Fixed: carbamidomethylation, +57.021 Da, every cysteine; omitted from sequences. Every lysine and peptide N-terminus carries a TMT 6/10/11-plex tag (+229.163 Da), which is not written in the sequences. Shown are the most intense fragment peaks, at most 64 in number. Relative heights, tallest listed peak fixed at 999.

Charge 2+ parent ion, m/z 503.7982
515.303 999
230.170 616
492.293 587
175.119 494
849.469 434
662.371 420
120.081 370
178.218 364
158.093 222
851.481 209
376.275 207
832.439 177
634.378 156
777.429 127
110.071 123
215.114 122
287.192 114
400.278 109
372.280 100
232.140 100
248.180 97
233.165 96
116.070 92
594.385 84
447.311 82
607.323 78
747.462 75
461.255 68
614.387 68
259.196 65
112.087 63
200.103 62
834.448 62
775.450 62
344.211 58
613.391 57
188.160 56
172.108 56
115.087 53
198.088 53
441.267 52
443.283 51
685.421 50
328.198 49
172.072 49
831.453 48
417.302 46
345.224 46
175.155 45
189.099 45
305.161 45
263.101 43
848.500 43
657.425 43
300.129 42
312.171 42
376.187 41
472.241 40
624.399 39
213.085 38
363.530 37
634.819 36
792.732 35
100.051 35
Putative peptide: GIDFIGR 0.99
PTMs: only the fixed ones; Chemical formula: C43[13C]4H76N11[15N]O12; Monoisotopic mass: 1005.5810 Da; Matched intensity: 58%; Bond coverage: 6 of 6; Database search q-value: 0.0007
Labelled peaks: 175.119 y1; 232.140 y2; 345.224 y3; 492.293 y4; 607.323 y5; 287.192 b1; 400.278 b2; 515.303 b3; 662.371 b4; 775.450 b5; 158.093 y1-NH3; 215.114 y2-NH3; 328.198 y3-NH3; 259.196 a1; 372.280 a2; 634.378 a4; 747.462 a5; 263.101 internal DF; 376.187 internal IDF; 112.087 imm. R-NH3; 120.081 imm. F; 230.170 whole tag

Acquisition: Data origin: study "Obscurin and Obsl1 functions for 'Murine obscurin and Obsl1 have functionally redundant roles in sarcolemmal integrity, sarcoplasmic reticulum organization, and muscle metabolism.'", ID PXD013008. Origin (species): Mus musculus. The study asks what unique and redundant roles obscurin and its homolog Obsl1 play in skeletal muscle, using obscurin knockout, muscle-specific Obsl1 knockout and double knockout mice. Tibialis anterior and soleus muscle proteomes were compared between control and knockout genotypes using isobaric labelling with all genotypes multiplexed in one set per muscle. Cleavage enzyme: trypsin. Fragmentation: HCD; instrument: LTQ Orbitrap Elite.